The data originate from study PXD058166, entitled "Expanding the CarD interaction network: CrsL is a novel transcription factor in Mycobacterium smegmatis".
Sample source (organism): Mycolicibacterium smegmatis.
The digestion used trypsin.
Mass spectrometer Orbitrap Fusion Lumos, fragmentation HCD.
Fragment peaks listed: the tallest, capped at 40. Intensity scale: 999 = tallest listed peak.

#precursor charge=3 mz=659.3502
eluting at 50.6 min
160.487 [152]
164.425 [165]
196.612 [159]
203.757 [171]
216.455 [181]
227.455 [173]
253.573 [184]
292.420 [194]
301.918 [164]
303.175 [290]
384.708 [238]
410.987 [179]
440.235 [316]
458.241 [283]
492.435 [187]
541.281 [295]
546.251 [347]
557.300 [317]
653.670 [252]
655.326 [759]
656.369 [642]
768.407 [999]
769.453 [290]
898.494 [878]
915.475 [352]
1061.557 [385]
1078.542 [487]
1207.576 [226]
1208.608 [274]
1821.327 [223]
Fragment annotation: 303.175 = y3, 384.708 = y7++, 440.235 = y4, 458.241 = y8++, 541.281 = y5, 557.300 = b5, 653.670 = precursor-NH3+++, 655.326 = y6, 656.369 = b6, 768.407 = y7, 769.453 = b7, 898.494 = b8, 915.475 = y8, 1061.557 = b9, 1078.542 = y9, 1207.576 = y10
Top hit: REGLTVLEYFINTHGAR [confident]
Modifications: none; Molecular formula: C88H138N26O26; Precursor mass error: +0.6 ppm; Explained intensity: 72%; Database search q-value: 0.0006; Residues the ladder does not order: R1-T5, G15-R17